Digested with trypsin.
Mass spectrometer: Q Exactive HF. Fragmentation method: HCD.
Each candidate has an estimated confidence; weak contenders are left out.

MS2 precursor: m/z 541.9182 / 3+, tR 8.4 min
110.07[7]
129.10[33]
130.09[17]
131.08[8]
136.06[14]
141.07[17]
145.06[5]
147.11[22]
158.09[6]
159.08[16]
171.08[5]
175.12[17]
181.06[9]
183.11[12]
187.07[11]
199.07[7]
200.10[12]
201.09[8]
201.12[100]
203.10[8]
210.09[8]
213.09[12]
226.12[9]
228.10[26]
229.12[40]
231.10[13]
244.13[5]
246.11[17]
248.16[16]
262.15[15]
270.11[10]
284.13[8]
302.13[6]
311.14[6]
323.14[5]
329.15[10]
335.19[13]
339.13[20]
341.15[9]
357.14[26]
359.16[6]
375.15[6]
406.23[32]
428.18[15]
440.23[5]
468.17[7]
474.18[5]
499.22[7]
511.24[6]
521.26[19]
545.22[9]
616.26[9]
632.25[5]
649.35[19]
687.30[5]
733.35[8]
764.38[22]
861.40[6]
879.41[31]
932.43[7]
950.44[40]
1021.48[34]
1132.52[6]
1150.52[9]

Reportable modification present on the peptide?
No, none to report.

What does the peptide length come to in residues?
It has 16 residues.

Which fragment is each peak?
| m/z | ion |
|---|---|
| 147.11 | y1 |
| 248.16 | y2 |
| 335.19 | y3 |
| 406.23 | y4 |
| 521.26 | y5 |
| 649.35 | y6 |
| 764.38 | y7 |
| 879.41 | y8 |
| 950.44 | y9 |
| 1021.48 | y10 |
| 511.24 | y10 2+ |
| 1150.52 | y11 |
| 229.12 | b2 |
| 129.10 | y1-H2O |
| 130.09 | y1-NH3 |
| 861.40 | y8-H2O |
| 932.43 | y9-H2O |
| 1132.52 | y11-H2O |
| 201.12 | a2 |
| 131.08 | int GT-CO |
| 141.07 | int GT-H2O |
| 145.06 | int SG |
| 159.08 | int GT |
| 187.07 | int AD |
| 201.09 | int EA |
| 203.10 | int TE-CO |
| 213.09 | int TE-H2O |
| 228.10 | int SGT-H2O |
| 231.10 | int TE |
| 244.13 | int DK |
| 246.11 | int SGT |
| 284.13 | int TEA-H2O |
| 302.13 | int TEA |
| 359.16 | int DDK |
| 375.15 | int ESGT |
| 474.18 | int DDKD |

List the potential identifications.
1) VESGTEAADDKDASTK (99%)

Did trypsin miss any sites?
Cleavage did not occur after K11; the total is 1.

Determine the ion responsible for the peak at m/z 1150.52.
What appears at m/z 1150.52 is y11, namely the last 11 residues (EAADDKDASTK), charge 1+.

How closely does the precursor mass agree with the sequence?
We calculate m/z 541.9163, so the error is +3.5 ppm.

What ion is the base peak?
The peak at m/z 201.12 is assigned to a2, which represents the first 2 residues (VE), charge 1+, minus CO.